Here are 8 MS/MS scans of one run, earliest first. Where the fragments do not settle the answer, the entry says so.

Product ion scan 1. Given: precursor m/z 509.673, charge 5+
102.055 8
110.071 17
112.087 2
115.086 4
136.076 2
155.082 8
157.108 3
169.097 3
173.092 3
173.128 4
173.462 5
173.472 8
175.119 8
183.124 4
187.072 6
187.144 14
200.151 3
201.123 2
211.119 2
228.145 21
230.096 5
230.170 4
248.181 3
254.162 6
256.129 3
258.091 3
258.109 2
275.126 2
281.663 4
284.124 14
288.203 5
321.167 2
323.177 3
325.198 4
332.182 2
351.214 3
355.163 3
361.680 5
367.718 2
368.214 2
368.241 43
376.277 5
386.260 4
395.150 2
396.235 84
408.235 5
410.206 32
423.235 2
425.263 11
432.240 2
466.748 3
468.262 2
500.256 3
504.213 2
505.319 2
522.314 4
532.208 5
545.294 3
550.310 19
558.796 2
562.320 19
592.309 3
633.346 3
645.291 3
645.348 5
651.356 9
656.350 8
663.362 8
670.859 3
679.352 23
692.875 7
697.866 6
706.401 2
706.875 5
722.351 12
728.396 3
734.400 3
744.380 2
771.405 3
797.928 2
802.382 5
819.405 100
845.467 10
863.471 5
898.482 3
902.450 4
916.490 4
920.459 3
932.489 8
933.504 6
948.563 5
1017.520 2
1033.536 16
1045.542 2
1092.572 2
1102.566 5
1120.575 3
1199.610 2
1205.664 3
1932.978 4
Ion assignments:
175.119 → y1 +R
288.203 → y2 +I
425.263 → y3 +H
562.320 → y4 +H
281.663 → y4(2+)
722.351 → y5 +C(+57.02)
361.680 → y5(2+)
819.405 → y6 +P
410.206 → y6(2+)
932.489 → y7 +I
466.748 → y7(2+)
1033.536 → y8 +T
771.405 → y13(2+)
933.504 → y16(2+) +APR
228.145 → b2 +RA
325.198 → b3 +P
396.235 → b4 +A
550.310 → b6 +PG
679.352 → b7 +E
656.350 → b13(2+)
706.875 → b14(2+) +T
863.471 → b17(2+) +VTI
157.108 → y1-18
408.235 → y3-17
545.294 → y4-17
802.382 → y6-17
1017.520 → y18-18(2+)
211.119 → b2-17
697.866 → b14-18(2+)
797.928 → b16-18(2+)
200.151 → a2
368.241 → a4
522.314 → a6
651.356 → a7
155.082 → PG internal
169.097 → AP internal
173.128 → TV-28 internal
187.072 → GE internal
201.123 → TV internal
230.096 → PC(+57.02)-28 internal
254.162 → PR internal
258.091 → PC(+57.02) internal
258.109 → GEA internal
275.126 → HH internal
284.124 → PGE internal
351.214 → PRP internal
355.163 → APGE internal
395.150 → PC(+57.02)H internal
532.208 → PC(+57.02)HH internal
645.291 → PC(+57.02)HHI internal
663.362 → PRPPNT internal
102.055 → Imm-E
110.071 → Imm-H
112.087 → Imm-R-17
Peptide: RAPAPGEAPRPPNTVTIPC(+57.02)HHIR
Posterior probability: 99%
Calculated monoisotopic mass: 2543.3292 Da | Intensity explained: 78% | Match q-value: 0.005 | Precursor neutral mass: 2543.329 Da

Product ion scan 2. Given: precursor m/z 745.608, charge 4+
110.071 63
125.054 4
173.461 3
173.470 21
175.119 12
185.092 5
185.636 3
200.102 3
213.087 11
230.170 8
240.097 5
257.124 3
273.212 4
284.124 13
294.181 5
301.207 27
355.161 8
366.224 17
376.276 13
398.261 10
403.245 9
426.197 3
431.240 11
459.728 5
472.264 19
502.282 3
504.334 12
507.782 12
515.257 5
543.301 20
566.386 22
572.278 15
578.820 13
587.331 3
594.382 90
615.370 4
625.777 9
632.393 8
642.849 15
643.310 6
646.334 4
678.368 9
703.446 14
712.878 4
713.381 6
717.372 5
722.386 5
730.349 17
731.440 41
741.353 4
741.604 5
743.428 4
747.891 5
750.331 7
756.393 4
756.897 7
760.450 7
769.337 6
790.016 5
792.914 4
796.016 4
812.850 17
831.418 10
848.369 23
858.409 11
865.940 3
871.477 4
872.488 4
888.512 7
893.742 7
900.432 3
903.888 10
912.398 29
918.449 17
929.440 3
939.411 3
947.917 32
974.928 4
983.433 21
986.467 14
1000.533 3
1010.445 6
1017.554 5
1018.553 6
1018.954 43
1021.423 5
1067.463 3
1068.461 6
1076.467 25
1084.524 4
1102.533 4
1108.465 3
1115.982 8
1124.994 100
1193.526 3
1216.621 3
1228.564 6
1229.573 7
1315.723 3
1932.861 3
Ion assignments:
175.119 → y1 +R
515.257 → y4 +PNE
572.278 → y5 +G
643.310 → y6 +A
730.349 → y7 +S
858.409 → y8 +Q
929.440 → y9 +A
986.467 → y10 +G
1228.564 → y13 +GGQ
769.337 → y16(2+) +SAE(+21.98)
812.850 → y17(2+) +S
848.369 → y18(2+) +A
912.398 → y19(2+) +Q
947.917 → y20(2+) +A
983.433 → y21(2+) +A
1018.954 → y22(2+) +A
1076.467 → y23(2+) +D
1124.994 → y24(2+) +P
1193.526 → y25(2+) +H
796.016 → y25(3+)
893.742 → y28(3+) +PPV
301.207 → b1 +(+229.16)-A
398.261 → b2 +P
594.382 → b4 +PV
731.440 → b5 +H
366.224 → b5(2+)
472.264 → b7(2+) +PD
507.782 → b8(2+) +A
543.301 → b9(2+) +A
578.820 → b10(2+) +A
642.849 → b11(2+) +Q
678.368 → b12(2+) +A
903.888 → y19-17(2+)
939.411 → y20-17(2+)
974.928 → y21-17(2+)
1010.445 → y22-17(2+)
1067.463 → y23-18(2+)
1115.982 → y24-18(2+)
712.878 → b13-18(2+)
756.393 → b14-18(2+)
273.212 → a1
566.386 → a4
703.446 → a5
741.353 → p-17(4+)
185.092 → PD-28 internal
200.102 → AQ internal
213.087 → PD internal
257.124 → QGA internal
284.124 → PDA internal
294.181 → PPV internal
355.161 → PDAA internal
426.197 → PDAAA internal
431.240 → PPVH internal
110.071 → Imm-H
230.170 → tag ion
713.381 → b13-18(2+)+i
741.604 → p-17(4+)+i
1229.573 → y13+i
Peptide: (+229.16)-APPVHPDAAAQASSAEGGQGAQSAGPNER and a sodium ion in place of a proton (+21.982 Da), position not fixed by the fragments
Posterior probability: 90%
Precursor neutral mass: 2978.403 Da

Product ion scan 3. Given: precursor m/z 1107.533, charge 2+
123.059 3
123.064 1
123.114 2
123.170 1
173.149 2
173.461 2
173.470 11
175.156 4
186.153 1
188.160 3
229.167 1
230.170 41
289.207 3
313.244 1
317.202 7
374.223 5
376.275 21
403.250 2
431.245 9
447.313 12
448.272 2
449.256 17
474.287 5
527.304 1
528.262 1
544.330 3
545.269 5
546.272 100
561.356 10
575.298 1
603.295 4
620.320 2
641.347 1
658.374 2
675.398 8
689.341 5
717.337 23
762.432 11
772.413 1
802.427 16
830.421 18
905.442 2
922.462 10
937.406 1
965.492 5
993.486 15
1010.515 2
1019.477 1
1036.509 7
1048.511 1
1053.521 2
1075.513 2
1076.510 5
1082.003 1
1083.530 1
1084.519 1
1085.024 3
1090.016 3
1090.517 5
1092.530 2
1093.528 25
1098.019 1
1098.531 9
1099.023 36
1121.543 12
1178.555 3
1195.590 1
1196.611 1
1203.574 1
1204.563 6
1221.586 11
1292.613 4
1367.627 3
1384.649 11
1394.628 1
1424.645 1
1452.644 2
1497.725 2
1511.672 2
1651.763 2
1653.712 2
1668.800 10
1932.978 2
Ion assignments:
376.275 → y1 +K(+229.16)
447.313 → y2 +A
561.356 → y3 +N
675.398 → y4 +N
762.432 → y5 +S
922.462 → y6 +C(+57.02)
1036.509 → y7 +N
1093.528 → y8 +G
1221.586 → y9 +Q
1384.649 → y10 +Y
1497.725 → y11 +I
1668.800 → y13 +GN
317.202 → b1 +(+229.16)-S
374.223 → b2 +G
431.245 → b3 +G
546.272 → b4 +N(+0.98)
603.295 → b5 +G
717.337 → b6 +N
830.421 → b7 +I
993.486 → b8 +Y
1121.543 → b9 +Q
1178.555 → b10 +G
1292.613 → b11 +N
1452.644 → b12 +C(+57.02)
1653.712 → b14 +SN
544.330 → y3-17
658.374 → y4-17
905.442 → y6-17
1019.477 → y7-17
1075.513 → y8-18
1076.510 → y8-17
1203.574 → y9-18
1204.563 → y9-17
1367.627 → y10-17
1651.763 → y13-17
528.262 → b4-18
289.207 → a1
403.250 → a3
575.298 → a5
689.341 → a6
802.427 → a7
965.492 → a8
1424.645 → a12
1098.531 → p-18(2+)
1099.023 → p-17(2+)
230.170 → tag ion
Peptide: (+229.16)-SGGN(+0.98)GNIYQGNC(+57.02)SNNAK(+229.16)
Posterior probability: 99%
Calculated monoisotopic mass: 2213.0537 Da | Intensity explained: 83% | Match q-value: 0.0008 | Precursor neutral mass: 2213.051 Da

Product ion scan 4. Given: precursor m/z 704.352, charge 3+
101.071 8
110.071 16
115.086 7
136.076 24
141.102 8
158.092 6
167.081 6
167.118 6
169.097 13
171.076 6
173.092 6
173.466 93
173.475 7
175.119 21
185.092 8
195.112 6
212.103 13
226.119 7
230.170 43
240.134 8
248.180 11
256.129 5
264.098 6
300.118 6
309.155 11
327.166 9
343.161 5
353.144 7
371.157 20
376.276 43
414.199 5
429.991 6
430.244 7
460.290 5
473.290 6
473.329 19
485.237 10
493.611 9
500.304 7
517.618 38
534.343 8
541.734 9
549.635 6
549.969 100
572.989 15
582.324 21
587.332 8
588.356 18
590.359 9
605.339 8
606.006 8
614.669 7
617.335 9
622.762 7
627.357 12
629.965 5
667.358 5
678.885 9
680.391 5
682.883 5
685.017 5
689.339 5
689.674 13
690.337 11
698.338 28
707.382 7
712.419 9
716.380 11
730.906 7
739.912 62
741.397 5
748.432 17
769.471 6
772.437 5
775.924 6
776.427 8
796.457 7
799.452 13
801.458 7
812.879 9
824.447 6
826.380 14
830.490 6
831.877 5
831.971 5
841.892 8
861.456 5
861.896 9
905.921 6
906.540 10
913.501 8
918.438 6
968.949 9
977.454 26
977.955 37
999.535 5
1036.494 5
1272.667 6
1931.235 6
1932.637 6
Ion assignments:
175.119 → y1 +R
460.290 → y4 +ALT
698.338 → y13(2+)
841.892 → y16(2+) +ASE
905.921 → y17(2+) +Q
500.304 → b3 +(+229.16)-AQA
587.332 → b4 +S
716.380 → b5 +E
158.092 → y1-17
101.071 → Imm-Q
230.170 → tag ion
Peptide: (+229.16)-AQASEGQQAGTQNEALTR with a sodium ion in place of a proton (+21.982 Da) (unlocalised)
Posterior probability: 35%
Precursor neutral mass: 2110.034 Da

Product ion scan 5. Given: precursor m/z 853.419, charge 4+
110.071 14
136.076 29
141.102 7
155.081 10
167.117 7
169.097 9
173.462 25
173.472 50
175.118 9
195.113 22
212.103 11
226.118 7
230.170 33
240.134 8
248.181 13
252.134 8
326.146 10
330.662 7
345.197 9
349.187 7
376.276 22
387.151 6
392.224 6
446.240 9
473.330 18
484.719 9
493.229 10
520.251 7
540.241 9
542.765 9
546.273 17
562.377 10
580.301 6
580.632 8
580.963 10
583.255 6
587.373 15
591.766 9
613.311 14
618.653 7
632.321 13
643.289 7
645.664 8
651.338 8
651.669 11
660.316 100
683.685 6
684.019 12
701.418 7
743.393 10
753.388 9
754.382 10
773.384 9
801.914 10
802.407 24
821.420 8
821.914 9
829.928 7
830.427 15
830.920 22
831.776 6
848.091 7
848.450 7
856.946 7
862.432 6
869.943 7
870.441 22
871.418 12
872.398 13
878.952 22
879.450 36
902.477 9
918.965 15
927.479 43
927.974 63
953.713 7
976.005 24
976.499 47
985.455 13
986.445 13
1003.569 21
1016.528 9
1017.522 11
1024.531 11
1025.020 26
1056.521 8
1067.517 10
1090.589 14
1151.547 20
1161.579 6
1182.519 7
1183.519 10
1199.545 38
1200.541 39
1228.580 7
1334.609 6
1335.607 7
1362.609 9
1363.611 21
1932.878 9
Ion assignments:
473.330 → y2 +K(+229.16)P
587.373 → y3 +N
701.418 → y4 +N
1016.528 → y7 +NSN
753.388 → y12(2+)
801.914 → y13(2+) +P
830.427 → y14(2+) +G
878.952 → y15(2+) +P
927.479 → y16(2+) +P
618.653 → y16(3+)
976.005 → y17(2+) +P
1024.531 → y18(2+) +P
345.197 → b1 +(+229.16)-D
546.273 → b3 +SN
660.316 → b4 +N
871.418 → b6 +PN
985.455 → b7 +N
1199.545 → b9 +VD
1362.609 → b10 +Y
821.420 → y14-18(2+)
821.914 → y14-17(2+)
869.943 → y15-18(2+)
870.441 → y15-17(2+)
918.965 → y16-17(2+)
643.289 → b4-17
1182.519 → b9-17
632.321 → a4
252.134 → PPG internal
326.146 → NNP internal
349.187 → PPPG internal
446.240 → PPPPG internal
540.241 → PNNVD internal
110.071 → Imm-H
136.076 → Imm-Y
230.170 → tag ion
879.450 → y15(2+)+i
927.974 → y16(2+)+i
976.499 → y17(2+)+i
1183.519 → b9-17+i
1200.541 → b9+i
1363.611 → b10+i
Peptide: (+229.16)-DSNNPNNVDYPPPPGPPPSHANSNNNK(+229.16)P isolated at M+1
Posterior probability: 45%
Could also be: (+229.16)-DSNNPNNVDYPPPPGPPPSHAN(+0.98)SNNNK(+229.16)P 35%; (+229.16)-DSNNPNNVDYPPPPGPPPSHANSN(+0.98)NNK(+229.16)P 15%
A deamidated peptide is hard to tell from a heavier isotope of the unmodified one.
Precursor neutral mass: 3409.647 Da (M+1 peak)

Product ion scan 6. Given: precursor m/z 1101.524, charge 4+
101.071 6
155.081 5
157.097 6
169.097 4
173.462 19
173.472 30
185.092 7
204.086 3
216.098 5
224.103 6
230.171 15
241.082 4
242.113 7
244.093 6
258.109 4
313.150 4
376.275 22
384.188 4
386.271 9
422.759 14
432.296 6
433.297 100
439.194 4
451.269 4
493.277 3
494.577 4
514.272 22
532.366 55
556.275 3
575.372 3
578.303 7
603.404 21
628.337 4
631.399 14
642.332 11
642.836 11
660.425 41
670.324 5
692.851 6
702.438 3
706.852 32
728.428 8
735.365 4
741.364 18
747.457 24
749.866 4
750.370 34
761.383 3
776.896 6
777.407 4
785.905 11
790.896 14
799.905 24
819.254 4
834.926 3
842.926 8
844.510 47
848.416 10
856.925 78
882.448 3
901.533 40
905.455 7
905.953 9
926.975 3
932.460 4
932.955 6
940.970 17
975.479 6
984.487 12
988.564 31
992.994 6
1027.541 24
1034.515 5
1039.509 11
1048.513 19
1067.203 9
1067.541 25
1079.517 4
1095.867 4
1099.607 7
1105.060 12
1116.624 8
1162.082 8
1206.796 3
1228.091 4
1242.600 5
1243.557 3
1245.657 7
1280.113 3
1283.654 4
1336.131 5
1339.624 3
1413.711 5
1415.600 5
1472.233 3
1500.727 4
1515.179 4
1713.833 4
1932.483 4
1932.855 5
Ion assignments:
376.275 → y1 +K(+229.16)
433.297 → y2 +G
532.366 → y3 +V
603.404 → y4 +A
660.425 → y5 +G
747.457 → y6 +S
844.510 → y7 +P
422.759 → y7(2+)
901.533 → y8 +G
451.269 → y8(2+)
988.564 → y9 +S
1116.624 → y10 +Q
1245.657 → y11 +E
386.271 → b1 +(+229.16)-R
728.428 → b5
1027.541 → b8 +PSD
514.272 → b8(2+)
578.303 → b9(2+) +Q
1283.654 → b10 +Q
642.332 → b10(2+)
706.852 → b11(2+) +E
750.370 → b12(2+) +S
799.905 → b13(2+) +V
856.925 → b14(2+) +N
905.455 → b15(2+) +P
940.970 → b16(2+) +A
984.487 → b17(2+) +S
1048.513 → b18(2+) +Q
1105.060 → b19(2+) +I
1162.082 → b20(2+) +N
741.364 → b12-18(2+)
790.896 → b13-18(2+)
848.416 → b14-17(2+)
932.460 → b16-17(2+)
975.479 → b17-18(2+)
1039.509 → b18-18(2+)
155.081 → GP internal
157.097 → VG internal
169.097 → AP internal
185.092 → PS internal
216.098 → SQ internal
224.103 → SGP-18 internal
242.113 → SGP internal
244.093 → DQ internal
258.109 → QE internal
313.150 → PSGA internal
384.188 → PASQ internal
101.071 → Imm-Q
230.171 → tag ion
642.836 → b10(2+)+i
905.953 → b15(2+)+i
932.955 → b16-17(2+)+i
Peptide: (+229.16)-RPSSAPSDQQESVNPASQINC(+57.02)GQDEDQEQSGPSGAVGK(+229.16) isolated at M+3
Posterior probability: 80%
Could also be: (+229.16)-RPSSAPSDQQESVNPASQINC(+57.02)GQDEDQ(+0.98)EQSGPSGAVGK(+229.16) isolated at M+2 5%; (+229.16)-RPSSAPSDQQESVNPASQINC(+57.02)GQ(+0.98)DEDQEQSGPSGAVGK(+229.16) isolated at M+2 5%; (+229.16)-RPSSAPSDQQESVNPASQIN(+0.98)C(+57.02)GQDEDQEQSGPSGAVGK(+229.16) isolated at M+2 5%
A deamidated peptide is hard to tell from a heavier isotope of the unmodified one.
Precursor neutral mass: 4402.067 Da (M+3 peak)

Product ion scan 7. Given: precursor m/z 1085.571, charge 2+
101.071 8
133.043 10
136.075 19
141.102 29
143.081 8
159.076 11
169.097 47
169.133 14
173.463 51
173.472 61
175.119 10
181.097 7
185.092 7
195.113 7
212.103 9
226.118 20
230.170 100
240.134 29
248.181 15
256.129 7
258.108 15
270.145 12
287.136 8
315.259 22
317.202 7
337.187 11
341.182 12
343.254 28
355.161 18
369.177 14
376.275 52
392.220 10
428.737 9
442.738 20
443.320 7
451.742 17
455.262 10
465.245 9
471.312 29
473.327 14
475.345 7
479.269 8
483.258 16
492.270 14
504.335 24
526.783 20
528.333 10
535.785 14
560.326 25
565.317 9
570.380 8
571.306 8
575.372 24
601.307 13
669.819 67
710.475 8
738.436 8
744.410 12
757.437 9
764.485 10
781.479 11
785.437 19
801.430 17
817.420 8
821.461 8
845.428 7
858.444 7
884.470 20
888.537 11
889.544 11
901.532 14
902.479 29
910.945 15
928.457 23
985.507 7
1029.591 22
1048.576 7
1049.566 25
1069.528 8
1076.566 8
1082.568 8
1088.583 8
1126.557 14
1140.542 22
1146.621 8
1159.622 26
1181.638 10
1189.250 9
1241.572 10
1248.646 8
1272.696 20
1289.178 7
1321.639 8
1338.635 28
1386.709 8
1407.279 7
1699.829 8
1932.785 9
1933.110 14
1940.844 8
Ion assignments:
175.119 → y1 +R
601.307 → y6
928.457 → y9 +QAQ
1140.542 → y11 +PD
343.254 → b1 +(+229.16)-I
471.312 → b2 +Q
528.333 → b3 +G
901.532 → b6 +PIY
1029.591 → b7 +Q
315.259 → a1
443.320 → a2
101.071 → Imm-Q
136.075 → Imm-Y
230.170 → tag ion
Peptide: (+229.16)-IQGPIYQPDQAQPGTGNR isolated at M+1
Posterior probability: 85%
Calculated monoisotopic mass: 2168.1177 Da | Intensity explained: 20% | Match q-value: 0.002 | Precursor neutral mass: 2169.127 Da (M+1 peak)

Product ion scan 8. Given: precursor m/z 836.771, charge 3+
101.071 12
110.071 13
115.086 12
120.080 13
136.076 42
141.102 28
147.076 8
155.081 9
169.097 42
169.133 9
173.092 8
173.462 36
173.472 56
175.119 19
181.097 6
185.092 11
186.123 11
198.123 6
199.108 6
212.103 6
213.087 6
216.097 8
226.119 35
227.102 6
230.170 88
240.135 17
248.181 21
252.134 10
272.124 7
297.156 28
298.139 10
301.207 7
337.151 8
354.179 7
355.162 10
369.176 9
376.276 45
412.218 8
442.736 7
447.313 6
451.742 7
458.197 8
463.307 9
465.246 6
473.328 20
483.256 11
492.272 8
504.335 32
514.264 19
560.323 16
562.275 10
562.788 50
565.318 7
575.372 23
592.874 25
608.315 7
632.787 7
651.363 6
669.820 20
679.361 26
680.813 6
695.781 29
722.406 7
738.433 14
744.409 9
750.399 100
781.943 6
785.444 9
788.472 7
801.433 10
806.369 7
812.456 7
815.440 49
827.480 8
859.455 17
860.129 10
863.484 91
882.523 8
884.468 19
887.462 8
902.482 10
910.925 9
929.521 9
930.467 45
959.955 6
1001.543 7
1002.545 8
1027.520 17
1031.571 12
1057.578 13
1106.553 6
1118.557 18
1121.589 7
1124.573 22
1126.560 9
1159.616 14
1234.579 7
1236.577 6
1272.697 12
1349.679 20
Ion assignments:
175.119 → y1 +R
815.440 → y8
930.467 → y9 +N(+0.98)
1027.520 → y10 +P
514.264 → y10(2+)
1124.573 → y11 +P
562.788 → y11(2+)
1349.679 → y13 +PQ
608.315 → b4
679.361 → b5 +A
750.399 → b6 +A
863.484 → b7 +I
1031.571 → b9 +PA
1159.616 → b10 +Q
1106.553 → y11-18
651.363 → a5
722.406 → a6
216.097 → TGG internal
297.156 → PAQ internal
354.179 → QPQ internal
101.071 → Imm-Q
136.076 → Imm-Y
230.170 → tag ion
Peptide: (+229.16)-YTGGAAIPAQPQPPN(+0.98)GANSTPIR
Posterior probability: 98%
Calculated monoisotopic mass: 2507.2971 Da | Intensity explained: 41% | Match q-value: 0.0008 | Precursor neutral mass: 2507.291 Da

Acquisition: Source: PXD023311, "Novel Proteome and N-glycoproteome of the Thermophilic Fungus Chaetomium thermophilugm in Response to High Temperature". Species: Thermochaetoides thermophila. Sample details: strain: CGMCC 3.17990; material: mycelium; medium: CCM medium; time: 3 days growth; temperature: 30, 50 and 55 °C mixed in one TMT set; fraction: 1. The digest was prepared with trypsin. The peptide ions were fragmented by HCD; the mass spectrometer was Q Exactive Plus.